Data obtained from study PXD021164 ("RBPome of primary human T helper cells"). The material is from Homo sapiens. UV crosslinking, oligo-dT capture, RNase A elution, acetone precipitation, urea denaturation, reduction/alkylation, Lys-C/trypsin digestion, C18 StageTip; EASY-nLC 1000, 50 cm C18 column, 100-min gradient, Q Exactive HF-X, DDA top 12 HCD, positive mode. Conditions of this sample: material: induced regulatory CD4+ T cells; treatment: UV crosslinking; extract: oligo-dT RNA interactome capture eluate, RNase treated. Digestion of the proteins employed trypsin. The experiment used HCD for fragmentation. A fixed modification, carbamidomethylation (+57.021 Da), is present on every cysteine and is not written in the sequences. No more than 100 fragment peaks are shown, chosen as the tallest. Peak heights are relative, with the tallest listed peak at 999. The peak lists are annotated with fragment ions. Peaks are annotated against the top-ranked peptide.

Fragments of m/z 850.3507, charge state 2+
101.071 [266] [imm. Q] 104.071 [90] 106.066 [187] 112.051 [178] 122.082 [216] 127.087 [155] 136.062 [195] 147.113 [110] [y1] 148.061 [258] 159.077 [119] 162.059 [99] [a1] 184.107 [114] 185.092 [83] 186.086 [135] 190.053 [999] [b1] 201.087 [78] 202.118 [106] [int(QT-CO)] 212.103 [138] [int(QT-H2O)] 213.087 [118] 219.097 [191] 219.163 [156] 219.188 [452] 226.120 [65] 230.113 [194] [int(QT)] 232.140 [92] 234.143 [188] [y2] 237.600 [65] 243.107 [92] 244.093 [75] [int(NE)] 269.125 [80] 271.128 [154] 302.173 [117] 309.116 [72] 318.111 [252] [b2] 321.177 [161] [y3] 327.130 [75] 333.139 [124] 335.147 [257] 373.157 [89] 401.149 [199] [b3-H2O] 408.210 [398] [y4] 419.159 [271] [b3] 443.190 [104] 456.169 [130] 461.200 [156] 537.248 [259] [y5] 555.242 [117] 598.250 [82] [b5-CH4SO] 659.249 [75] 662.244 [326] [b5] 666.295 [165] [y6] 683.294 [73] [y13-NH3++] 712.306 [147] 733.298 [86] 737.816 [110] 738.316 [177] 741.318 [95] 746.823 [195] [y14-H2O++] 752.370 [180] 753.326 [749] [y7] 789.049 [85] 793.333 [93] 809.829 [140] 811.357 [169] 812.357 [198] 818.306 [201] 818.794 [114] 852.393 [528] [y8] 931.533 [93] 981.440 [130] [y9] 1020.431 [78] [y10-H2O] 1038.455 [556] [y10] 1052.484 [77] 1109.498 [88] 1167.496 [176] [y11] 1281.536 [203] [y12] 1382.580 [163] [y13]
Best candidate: [+42.0106]-M[+15.9949]QTNEGEVSEESSSK - 0.99
Calculated monoisotopic mass: 1698.6890 Da
Precursor mass error: -1.3 ppm
Bonds covered: 14 of 14
Protein match: Isoform 3 of Trinucleotide repeat-containing gene 6B protein (TNRC6B, Q9UPQ9-2)
Organism: Homo sapiens
Observed mass: 1698.687 Da